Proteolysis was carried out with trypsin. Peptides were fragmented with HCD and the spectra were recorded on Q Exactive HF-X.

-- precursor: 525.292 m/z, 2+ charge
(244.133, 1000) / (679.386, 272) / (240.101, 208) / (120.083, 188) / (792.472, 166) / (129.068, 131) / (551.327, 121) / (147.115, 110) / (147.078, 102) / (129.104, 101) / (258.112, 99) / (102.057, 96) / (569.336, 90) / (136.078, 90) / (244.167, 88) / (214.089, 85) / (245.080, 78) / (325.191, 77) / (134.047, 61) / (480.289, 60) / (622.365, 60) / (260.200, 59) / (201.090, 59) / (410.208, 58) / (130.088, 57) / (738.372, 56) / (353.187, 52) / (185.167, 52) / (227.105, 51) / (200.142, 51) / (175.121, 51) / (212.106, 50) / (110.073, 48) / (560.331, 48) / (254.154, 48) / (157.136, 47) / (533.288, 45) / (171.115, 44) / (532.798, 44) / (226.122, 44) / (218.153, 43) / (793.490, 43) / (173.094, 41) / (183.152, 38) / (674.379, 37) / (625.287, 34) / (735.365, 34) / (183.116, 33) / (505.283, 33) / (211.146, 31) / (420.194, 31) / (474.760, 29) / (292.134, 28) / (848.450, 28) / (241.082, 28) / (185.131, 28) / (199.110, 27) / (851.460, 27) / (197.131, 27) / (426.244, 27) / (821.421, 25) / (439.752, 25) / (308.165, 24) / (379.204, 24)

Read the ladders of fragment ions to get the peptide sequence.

With a charge of 2+, the precursor at m/z 525.292 amounts to 1048.569 Da as a neutral molecule.

Here is the y series, read from the C-terminus and starting from water plus a proton (19.018):
y1 147.115: +128.097 = K
y2 260.200: +113.085 = L/I
y4 480.289: +220.089 = possibly G + Y
y5 551.327: +71.038 = A
y6 622.365: +71.038 = A
y7 679.386: +57.021 = G
y8 792.472: +113.086 = L/I
Last y -> MH+ (whole peptide): 257.10 = possibly A + W, or E + Q

Partial sequence: <257.10>LGAA<220.089>LK. Read L as L or I.

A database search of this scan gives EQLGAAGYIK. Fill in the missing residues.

Gap 257.10 -> EQ (257.101)
Gap 220.089 -> GY (220.085)
The whole peptide comes to 1048.555 Da, against 1048.569 measured.

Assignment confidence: almost certain
Assigned peaks:
| m/z | ion |
|---|---|
| 147.115 | y1 |
| 260.200 | y2 |
| 480.289 | y4 |
| 551.327 | y5 |
| 622.365 | y6 |
| 679.386 | y7 |
| 792.472 | y8 |
| 258.112 | b2 |
| 129.104 | y1-H2O |
| 130.088 | y1-NH3 |
| 240.101 | b2-H2O |
| 241.082 | b2-NH3 |
| 353.187 | b3-H2O |
| 410.208 | b4-H2O |
| 102.057 | a1 |
| 292.134 | AGY internal |
| 136.078 | immonium Y |